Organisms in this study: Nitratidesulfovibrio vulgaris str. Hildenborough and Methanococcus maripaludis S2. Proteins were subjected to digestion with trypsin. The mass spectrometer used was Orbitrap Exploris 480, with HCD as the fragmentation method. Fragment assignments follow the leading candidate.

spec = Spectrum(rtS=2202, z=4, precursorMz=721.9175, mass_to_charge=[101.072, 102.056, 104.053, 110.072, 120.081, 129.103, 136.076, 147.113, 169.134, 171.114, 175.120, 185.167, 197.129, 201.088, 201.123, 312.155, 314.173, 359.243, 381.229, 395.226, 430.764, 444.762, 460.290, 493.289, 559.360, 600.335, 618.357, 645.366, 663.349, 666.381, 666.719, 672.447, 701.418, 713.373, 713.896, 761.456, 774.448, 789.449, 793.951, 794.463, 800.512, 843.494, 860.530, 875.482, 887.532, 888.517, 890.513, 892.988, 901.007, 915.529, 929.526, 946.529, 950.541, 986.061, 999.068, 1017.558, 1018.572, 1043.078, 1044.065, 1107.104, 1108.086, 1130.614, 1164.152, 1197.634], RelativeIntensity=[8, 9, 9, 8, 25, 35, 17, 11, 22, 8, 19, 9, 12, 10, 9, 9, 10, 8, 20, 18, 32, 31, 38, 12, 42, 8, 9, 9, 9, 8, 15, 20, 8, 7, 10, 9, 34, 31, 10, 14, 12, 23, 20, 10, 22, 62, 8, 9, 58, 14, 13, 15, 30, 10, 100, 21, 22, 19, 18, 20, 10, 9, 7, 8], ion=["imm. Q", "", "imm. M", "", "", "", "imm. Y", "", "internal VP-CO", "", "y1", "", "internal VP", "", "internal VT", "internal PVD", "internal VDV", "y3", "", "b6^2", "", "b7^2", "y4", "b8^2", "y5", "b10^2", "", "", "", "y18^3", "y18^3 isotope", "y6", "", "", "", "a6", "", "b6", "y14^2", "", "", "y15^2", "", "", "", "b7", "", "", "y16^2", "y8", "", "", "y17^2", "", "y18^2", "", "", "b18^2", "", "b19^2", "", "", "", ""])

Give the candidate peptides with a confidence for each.
KMRPYLVPVDVYRPAAIDQLVTLAR [0.99]

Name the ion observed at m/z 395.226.
m/z 395.226 is b6^2: the first 6 residues (KMRPYL), charge 2+.

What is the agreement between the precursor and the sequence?
The calculated value is m/z 721.9112, and the resulting error is +8.7 ppm.

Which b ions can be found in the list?
b6, b7, b8, b10, b18 and b19.